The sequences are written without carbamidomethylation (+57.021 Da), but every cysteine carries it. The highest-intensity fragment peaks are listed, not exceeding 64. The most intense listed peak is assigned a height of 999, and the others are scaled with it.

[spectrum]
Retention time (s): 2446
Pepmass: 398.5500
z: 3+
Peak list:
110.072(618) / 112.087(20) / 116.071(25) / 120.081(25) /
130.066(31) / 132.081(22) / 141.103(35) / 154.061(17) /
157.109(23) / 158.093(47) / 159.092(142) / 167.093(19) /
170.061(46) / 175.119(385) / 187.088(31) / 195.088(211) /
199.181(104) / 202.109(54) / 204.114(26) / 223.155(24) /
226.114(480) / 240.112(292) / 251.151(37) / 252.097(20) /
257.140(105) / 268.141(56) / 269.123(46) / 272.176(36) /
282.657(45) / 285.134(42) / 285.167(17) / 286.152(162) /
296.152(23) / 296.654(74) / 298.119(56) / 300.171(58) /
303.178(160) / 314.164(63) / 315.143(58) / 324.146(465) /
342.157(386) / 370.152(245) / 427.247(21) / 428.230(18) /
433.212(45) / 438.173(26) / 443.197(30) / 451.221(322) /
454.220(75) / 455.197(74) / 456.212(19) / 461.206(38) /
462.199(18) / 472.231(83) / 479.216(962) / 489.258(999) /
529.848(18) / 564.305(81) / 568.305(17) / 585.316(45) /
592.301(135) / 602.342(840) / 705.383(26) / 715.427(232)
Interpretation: HGFHLLWQR (confident)
Elemental formula: C57H80N18O11; Explained intensity: 81%; From protein: KICSTOR complex protein kaptin (KPTN, Q9Y664); Taxon: Homo sapiens; Residues whose order the peaks leave open: H1-G2
Ion assignments:
175.119 y1
303.178 y2
489.258 y3
602.342 y4
715.427 y5
195.088 b2
342.157 b3
479.216 b4
240.112 b4++
592.301 b5
296.654 b5++
705.383 b6
157.109 y1-H2O
158.093 y1-NH3
285.167 y2-H2O
286.152 y2-NH3
472.231 y3-NH3
585.316 y4-NH3
324.146 b3-H2O
461.206 b4-H2O
167.093 a2
314.164 a3
451.221 a4
564.305 a5
223.155 int. HL-CO
251.151 int. HL
257.140 int. FH-CO
272.176 int. LW-CO
285.134 int. FH
300.171 int. LW
315.143 int. WQ
428.230 int. LWQ
110.072 immonium H
112.087 immonium R-NH3
120.081 immonium F
159.092 immonium W

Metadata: Derived from Homo sapiens. Tandem mass spectra were obtained by HCD.